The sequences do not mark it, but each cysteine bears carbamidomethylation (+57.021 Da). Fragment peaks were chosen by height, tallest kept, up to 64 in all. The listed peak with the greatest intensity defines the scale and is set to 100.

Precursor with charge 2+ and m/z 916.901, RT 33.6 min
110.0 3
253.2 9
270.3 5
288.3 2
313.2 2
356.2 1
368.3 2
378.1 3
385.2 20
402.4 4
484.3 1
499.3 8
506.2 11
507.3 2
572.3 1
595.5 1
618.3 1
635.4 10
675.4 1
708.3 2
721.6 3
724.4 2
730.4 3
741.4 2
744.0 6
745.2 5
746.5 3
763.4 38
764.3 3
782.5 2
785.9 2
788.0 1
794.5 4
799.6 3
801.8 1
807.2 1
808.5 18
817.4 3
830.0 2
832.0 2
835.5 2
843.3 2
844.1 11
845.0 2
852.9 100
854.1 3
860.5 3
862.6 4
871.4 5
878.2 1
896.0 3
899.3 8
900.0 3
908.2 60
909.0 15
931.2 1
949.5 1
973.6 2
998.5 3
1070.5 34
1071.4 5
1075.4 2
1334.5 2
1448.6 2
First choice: unidentified
Observed mass: 1831.787 Da

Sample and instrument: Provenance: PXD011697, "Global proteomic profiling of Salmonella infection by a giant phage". Protein cleavage by trypsin. Data acquired on Orbitrap Fusion Lumos. Fragment m/z values are accurate only to about 0.5.